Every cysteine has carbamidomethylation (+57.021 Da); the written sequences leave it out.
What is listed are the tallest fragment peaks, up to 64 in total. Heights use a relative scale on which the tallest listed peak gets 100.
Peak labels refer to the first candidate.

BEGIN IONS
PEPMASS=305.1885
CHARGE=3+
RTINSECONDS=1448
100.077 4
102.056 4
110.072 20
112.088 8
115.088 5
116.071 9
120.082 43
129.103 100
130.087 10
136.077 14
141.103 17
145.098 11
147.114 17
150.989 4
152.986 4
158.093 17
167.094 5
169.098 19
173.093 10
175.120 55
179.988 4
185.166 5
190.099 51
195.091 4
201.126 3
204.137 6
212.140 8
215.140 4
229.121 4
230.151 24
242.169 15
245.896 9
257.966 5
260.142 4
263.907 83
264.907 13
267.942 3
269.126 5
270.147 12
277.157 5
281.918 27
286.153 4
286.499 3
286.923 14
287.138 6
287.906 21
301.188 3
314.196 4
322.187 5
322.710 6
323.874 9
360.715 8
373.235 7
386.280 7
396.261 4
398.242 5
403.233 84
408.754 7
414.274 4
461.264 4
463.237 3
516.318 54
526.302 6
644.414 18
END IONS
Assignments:
175.120,y1
403.233,y3
516.318,y4
644.414,y5
322.710,y5++
373.235,y6++
408.754,y7++
169.098,b2
270.147,b3
398.242,b4
158.093,y1-NH3
286.153,y2-H2O
287.138,y2-NH3
314.196,y5-NH3++
141.103,a2
301.188,internal ATK
414.274,internal ATKI
102.056,imm(E)
112.088,imm(R-NH3)
What it could be:
1. PATKIVER: very high
Mods: none
Molecular formula: C40H72N12O12
Specificity: one end was not made by the enzyme
Order not fixed by the main ion series: V6-E7

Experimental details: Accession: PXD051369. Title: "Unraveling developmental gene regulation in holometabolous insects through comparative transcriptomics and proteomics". The material is from Bombyx mori. Developmental time course of the silkworm Bombyx mori covering egg, larval, pupal and adult stages, profiled by paired proteomics and 3' RNA-seq from the same whole-animal samples. Five pooled replicates per timepoint were measured by label-free single-shot proteomics to characterise stage-specific protein dynamics and compare them with transcripts and with Drosophila melanogaster. Sample conditions: material: whole animal; time: egg, freshly laid (white); stage: egg. Cleavage enzyme: trypsin. Setup: Orbitrap Exploris 480, HCD.